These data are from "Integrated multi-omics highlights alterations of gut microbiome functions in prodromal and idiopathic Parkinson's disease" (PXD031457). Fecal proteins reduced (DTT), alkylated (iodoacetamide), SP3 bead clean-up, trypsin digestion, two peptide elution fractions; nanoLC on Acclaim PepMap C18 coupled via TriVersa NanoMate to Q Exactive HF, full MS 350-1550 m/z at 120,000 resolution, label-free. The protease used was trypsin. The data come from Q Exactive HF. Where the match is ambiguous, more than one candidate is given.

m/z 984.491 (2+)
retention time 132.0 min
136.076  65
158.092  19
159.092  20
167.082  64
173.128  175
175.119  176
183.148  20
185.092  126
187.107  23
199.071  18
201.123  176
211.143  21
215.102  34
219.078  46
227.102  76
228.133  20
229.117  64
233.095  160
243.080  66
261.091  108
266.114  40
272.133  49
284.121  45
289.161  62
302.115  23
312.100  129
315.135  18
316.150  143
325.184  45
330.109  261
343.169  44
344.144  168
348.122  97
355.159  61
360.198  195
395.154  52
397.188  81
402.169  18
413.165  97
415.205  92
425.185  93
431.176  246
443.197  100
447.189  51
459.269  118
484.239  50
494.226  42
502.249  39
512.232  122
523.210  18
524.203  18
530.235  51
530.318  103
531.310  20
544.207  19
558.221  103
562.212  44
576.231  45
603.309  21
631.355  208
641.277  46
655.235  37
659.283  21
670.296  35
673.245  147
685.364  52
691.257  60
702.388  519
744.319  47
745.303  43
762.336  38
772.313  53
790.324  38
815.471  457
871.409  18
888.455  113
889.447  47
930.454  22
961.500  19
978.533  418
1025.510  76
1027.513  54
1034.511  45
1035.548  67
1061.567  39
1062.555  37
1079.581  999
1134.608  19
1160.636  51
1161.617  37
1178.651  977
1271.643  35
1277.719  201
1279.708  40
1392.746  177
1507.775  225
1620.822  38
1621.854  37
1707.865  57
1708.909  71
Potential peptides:
1) EMSLDDVVTYIATAVANR (prob. 99%)
Modifications: none
Formula: C84H138N22O30S
Theoretical neutral mass: 1966.9670 Da
Matched intensity: 74%
Bonds covered: 15 of 17
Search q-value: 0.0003
Order not shown by the fragments: E1-M2, T13-A14
Peaks accounted for:
- y1, 175.119
- y2, 289.161
- y3, 360.198
- y4, 459.269
- y6, 631.355
- y7, 702.388
- y8, 815.471
- y9, 978.533
- y10, 1079.581
- y11, 1178.651
- y12, 1277.719
- y13, 1392.746
- y14, 1507.775
- b2, 261.091
- b3, 348.122
- b5, 576.231
- b6, 691.257
- b7, 790.324
- y1-NH3, 158.092
- y2-NH3, 272.133
- y3-NH3, 343.169
- y7-NH3, 685.364
- y9-NH3, 961.500
- y10-H2O, 1061.567
- y10-NH3, 1062.555
- y11-H2O, 1160.636
- y11-NH3, 1161.617
- b2-H2O, 243.080
- b3-H2O, 330.109
- b4-H2O, 443.197
- b5-H2O, 558.221
- b6-H2O, 673.245
- b7-H2O, 772.313
- a2, 233.095
- a7, 762.336
- int. SL-CO, 173.128
- int. DV-CO, 187.107
- int. SL, 201.123
- int. DV, 215.102
- int. MS, 219.078
- int. LD, 229.117
- int. SLD, 316.150
- int. LDD, 344.144
- int. SLDD, 431.176
- int. MSLD, 447.189
- imm. Y, 136.076